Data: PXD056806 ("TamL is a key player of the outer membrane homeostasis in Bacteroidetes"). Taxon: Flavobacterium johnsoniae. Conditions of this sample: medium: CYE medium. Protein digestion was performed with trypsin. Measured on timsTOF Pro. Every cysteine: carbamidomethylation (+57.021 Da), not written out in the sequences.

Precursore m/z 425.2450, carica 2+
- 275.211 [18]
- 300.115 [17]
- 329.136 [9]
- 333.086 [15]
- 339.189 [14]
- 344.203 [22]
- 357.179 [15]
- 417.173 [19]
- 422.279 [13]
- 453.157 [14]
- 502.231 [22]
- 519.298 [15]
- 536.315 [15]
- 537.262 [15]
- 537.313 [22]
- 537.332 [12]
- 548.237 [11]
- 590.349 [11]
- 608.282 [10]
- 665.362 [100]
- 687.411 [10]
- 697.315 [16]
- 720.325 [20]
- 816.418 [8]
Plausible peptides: {"ALENFKK": "95%"}
PTMs: none | Molecular formula: C39H64N10O11 | Calculated mass: 848.4756 Da | Mass error: -0.2 ppm | Backbone bonds with an ion: 4 of 6 | Observed mass: 848.475 Da | Order not fixed by the main ion series: A1-L2
Fragment matches:
  275.211 y2
  357.179 internal LEN
  422.279 y3
  519.298 y4-NH3
  536.315 y4
  665.362 y5